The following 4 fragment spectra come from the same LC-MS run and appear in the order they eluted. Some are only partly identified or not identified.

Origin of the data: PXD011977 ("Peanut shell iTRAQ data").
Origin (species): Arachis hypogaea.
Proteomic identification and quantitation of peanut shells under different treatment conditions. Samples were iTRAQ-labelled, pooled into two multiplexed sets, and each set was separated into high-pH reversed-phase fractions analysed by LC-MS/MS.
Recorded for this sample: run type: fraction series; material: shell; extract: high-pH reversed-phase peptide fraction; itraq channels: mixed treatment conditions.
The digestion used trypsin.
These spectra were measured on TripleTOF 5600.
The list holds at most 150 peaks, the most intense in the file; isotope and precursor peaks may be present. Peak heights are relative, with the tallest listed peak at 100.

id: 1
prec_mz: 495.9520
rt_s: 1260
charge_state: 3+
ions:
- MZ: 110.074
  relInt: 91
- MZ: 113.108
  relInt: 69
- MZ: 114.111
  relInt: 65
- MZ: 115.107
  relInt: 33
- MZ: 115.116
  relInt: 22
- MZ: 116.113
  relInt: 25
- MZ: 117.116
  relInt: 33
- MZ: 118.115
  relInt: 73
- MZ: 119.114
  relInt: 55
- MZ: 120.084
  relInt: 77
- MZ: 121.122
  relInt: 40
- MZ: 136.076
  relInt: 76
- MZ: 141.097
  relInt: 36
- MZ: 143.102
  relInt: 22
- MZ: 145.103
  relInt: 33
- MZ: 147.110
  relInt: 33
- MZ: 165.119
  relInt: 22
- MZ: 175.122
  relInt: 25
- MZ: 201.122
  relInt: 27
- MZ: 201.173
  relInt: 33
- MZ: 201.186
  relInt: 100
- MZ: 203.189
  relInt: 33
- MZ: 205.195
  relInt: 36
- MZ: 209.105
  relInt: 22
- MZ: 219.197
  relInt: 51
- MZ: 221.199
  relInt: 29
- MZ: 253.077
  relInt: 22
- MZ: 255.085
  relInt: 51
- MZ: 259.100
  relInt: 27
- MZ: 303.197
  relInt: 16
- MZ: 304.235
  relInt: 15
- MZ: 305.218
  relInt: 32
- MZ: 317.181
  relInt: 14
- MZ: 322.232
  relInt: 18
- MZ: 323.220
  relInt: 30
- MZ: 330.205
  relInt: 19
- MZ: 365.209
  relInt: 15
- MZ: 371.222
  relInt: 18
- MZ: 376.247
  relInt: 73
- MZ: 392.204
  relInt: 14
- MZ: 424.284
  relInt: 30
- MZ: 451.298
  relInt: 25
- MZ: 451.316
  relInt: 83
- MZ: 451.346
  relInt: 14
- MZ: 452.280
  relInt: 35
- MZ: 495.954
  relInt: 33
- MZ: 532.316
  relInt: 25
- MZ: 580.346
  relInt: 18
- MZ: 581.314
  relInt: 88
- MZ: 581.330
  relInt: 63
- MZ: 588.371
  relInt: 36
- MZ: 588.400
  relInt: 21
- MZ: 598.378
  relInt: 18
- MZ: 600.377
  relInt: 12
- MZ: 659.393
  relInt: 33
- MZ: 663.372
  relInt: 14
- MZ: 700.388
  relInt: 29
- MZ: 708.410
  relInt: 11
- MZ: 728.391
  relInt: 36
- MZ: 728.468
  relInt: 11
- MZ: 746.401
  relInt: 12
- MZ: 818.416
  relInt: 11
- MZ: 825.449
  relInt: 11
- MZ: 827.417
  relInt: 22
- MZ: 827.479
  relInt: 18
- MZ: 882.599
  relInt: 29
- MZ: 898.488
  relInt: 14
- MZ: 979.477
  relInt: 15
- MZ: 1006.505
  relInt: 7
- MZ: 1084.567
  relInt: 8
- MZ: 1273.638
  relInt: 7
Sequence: [iTRAQ8plex]-FEFVAHK[iTRAQ8plex], probability 85%
Modified residues: an iTRAQ 8-plex tag on the N-terminus and an iTRAQ 8-plex tag on K7
Intensity explained: 38%
Fragment annotation: 451.316 y1, 588.371 y2, 330.205 y3(2+), 452.280 b1, 581.330 b2, 728.391 b3, 898.488 b5, 424.284 a1, 700.388 a3, 495.954 parent(3+), 110.074 H immonium, 113.108 tag reporter, 114.111 tag reporter, 115.107 tag reporter, 115.116 tag reporter, 116.113 tag reporter, 117.116 tag reporter, 118.115 tag reporter, 119.114 tag reporter, 121.122 tag reporter

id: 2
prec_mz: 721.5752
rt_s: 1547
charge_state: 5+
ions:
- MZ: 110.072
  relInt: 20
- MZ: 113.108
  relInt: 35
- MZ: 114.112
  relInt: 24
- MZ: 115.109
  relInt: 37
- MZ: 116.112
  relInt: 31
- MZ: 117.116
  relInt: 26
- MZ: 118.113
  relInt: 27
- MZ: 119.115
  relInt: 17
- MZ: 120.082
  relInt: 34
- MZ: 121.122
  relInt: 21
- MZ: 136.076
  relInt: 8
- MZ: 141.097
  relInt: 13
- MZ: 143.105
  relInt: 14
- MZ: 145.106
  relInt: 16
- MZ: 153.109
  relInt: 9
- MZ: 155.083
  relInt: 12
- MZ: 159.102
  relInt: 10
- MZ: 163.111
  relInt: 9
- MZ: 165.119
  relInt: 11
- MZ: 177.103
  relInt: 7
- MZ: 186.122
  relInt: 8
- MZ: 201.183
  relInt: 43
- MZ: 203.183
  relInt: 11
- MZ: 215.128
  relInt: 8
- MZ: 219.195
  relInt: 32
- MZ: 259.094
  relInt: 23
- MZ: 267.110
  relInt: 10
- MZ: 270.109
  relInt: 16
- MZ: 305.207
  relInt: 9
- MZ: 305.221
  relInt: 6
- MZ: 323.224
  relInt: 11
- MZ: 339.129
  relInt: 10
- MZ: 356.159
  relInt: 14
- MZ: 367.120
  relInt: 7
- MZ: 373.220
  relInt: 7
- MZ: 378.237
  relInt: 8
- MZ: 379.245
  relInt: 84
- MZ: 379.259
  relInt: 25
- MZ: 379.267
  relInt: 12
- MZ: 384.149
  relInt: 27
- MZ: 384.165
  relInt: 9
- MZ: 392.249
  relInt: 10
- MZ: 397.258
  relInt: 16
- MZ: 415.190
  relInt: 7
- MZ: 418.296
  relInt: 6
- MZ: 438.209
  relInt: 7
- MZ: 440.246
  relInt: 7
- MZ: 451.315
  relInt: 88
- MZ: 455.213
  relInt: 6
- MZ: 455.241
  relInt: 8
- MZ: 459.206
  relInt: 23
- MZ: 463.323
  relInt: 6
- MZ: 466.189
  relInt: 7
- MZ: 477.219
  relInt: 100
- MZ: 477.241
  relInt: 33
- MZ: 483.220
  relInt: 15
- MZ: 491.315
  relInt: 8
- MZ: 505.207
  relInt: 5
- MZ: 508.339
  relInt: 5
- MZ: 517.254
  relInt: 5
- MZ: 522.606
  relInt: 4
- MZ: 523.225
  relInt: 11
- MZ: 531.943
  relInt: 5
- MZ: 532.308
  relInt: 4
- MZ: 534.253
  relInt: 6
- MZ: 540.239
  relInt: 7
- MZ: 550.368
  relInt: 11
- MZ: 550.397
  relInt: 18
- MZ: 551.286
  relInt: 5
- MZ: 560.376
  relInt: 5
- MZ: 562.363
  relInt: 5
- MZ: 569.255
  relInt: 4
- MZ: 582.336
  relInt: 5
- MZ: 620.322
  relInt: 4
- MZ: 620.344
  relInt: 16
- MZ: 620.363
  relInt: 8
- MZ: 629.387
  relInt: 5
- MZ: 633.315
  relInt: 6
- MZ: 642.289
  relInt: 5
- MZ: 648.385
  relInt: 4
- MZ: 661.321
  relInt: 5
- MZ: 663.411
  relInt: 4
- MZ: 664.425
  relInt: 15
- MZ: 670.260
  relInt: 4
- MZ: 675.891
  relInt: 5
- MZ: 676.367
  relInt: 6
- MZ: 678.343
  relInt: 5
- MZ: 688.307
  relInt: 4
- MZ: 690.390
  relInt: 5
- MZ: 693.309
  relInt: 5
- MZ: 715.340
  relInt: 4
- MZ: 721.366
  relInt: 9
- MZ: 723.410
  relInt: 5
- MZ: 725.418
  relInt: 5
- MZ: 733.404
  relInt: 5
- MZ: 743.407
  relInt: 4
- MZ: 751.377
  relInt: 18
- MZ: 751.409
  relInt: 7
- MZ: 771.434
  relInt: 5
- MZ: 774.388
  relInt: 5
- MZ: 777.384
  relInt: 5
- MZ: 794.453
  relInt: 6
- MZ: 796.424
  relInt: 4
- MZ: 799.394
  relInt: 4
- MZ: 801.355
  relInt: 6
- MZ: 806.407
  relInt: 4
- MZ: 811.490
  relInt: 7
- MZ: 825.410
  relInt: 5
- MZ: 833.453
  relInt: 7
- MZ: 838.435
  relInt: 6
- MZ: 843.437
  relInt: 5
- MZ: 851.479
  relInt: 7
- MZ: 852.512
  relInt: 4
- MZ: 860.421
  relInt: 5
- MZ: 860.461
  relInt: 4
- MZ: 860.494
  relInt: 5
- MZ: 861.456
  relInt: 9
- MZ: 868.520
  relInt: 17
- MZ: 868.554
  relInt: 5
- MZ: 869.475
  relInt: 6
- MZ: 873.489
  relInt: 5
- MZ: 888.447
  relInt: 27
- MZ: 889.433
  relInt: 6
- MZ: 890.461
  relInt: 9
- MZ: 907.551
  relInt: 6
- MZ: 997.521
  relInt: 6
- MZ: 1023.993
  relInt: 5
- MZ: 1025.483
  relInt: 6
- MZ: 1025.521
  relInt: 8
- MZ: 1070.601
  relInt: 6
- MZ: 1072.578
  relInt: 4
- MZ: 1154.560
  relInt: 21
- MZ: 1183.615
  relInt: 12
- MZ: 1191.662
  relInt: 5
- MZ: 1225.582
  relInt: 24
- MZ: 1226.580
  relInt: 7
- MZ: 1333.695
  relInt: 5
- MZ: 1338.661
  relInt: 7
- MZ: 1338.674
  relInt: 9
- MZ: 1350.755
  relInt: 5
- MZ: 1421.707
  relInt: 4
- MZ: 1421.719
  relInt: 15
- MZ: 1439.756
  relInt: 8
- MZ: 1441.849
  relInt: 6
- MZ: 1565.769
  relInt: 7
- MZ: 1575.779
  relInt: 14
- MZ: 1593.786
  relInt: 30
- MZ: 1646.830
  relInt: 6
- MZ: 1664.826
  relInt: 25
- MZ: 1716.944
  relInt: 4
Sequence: not identified

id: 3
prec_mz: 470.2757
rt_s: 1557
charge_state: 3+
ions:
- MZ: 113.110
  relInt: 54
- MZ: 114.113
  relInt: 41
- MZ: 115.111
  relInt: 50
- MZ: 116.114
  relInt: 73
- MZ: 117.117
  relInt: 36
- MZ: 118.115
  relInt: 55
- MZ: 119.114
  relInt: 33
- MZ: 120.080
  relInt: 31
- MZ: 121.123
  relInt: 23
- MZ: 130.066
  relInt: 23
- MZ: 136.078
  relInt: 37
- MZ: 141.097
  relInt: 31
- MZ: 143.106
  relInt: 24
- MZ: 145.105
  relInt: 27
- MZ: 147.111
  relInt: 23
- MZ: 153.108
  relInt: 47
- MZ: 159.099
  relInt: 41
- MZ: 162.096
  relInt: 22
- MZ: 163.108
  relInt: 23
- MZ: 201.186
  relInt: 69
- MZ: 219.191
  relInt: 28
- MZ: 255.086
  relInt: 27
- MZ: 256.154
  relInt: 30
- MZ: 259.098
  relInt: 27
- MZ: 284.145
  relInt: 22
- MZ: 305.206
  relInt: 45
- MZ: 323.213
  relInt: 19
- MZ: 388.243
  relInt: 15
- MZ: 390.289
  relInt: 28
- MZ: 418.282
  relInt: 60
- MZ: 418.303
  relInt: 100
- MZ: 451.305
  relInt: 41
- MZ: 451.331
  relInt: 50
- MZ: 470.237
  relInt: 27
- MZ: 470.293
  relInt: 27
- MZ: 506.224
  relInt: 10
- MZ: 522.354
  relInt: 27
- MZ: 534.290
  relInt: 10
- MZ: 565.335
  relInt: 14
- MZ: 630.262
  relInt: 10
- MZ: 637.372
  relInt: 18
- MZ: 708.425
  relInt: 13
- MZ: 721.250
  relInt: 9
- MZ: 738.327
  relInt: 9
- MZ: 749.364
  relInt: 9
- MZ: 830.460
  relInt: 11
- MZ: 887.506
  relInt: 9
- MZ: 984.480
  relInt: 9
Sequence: [iTRAQ8plex]-LPWADAK[iTRAQ8plex], probability 50%
Fragment annotation: 522.354 y2, 637.372 y3, 708.425 y4, 418.303 b1, 887.506 b5, 113.110 tag reporter, 114.113 tag reporter, 115.111 tag reporter, 116.114 tag reporter, 117.117 tag reporter, 118.115 tag reporter, 119.114 tag reporter

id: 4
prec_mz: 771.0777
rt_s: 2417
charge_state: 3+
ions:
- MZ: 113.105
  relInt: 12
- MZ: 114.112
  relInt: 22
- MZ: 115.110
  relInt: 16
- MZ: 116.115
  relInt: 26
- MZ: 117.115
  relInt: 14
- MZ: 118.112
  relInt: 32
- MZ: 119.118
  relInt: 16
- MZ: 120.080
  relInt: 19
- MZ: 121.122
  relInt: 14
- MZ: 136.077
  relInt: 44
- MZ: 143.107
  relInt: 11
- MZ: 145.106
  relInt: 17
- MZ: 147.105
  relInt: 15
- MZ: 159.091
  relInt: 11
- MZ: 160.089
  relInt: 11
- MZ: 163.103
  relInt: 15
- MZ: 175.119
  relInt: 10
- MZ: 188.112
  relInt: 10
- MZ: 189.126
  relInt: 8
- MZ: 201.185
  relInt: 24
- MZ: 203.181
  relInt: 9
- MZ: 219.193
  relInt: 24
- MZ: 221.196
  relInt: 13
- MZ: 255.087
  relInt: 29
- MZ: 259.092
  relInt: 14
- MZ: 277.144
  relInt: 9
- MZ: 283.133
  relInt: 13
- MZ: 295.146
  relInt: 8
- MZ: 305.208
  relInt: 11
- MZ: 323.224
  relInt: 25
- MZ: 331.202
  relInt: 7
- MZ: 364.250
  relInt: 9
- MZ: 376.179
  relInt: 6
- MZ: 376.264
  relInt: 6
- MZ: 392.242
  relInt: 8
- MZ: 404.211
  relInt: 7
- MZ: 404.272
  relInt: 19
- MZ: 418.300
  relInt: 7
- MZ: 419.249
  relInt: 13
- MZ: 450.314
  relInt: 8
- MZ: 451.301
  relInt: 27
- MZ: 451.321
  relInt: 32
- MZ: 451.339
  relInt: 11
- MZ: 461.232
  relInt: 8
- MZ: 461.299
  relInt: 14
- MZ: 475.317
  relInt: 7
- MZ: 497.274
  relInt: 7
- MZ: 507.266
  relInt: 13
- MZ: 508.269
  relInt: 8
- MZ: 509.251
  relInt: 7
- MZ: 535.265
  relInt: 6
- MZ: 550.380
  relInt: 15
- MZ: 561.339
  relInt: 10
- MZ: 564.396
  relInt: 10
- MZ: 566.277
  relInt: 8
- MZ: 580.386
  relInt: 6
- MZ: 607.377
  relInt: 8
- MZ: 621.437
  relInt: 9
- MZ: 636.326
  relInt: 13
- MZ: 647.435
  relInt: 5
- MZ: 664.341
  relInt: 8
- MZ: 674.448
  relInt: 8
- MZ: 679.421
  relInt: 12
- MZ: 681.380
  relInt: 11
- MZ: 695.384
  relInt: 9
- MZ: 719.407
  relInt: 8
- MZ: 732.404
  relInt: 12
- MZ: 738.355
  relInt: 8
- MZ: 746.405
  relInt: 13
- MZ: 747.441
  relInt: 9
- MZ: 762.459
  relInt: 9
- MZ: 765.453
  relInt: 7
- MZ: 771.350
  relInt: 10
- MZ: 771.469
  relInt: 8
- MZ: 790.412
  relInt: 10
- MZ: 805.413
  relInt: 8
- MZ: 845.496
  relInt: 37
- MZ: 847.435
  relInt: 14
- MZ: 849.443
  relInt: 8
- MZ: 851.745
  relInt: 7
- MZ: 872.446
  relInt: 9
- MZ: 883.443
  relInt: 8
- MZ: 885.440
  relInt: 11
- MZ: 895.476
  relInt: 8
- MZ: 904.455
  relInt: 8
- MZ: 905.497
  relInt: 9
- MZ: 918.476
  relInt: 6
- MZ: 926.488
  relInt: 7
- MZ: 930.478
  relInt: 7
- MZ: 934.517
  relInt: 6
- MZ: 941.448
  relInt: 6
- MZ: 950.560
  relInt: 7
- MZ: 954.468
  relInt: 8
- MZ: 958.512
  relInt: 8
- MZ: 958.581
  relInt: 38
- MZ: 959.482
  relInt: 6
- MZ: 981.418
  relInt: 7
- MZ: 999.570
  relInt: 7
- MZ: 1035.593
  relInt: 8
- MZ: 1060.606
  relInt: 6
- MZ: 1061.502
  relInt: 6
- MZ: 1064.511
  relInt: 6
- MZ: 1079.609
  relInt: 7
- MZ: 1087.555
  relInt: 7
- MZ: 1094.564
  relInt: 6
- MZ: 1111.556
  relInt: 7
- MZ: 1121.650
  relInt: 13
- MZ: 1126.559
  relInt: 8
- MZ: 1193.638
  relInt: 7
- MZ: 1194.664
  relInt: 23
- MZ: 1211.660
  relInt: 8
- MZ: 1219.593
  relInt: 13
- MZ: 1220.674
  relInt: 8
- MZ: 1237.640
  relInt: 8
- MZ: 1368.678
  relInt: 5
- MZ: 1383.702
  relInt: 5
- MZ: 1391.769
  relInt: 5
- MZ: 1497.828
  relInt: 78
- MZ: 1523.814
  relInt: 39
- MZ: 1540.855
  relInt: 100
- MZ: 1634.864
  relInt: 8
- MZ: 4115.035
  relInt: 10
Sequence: unidentified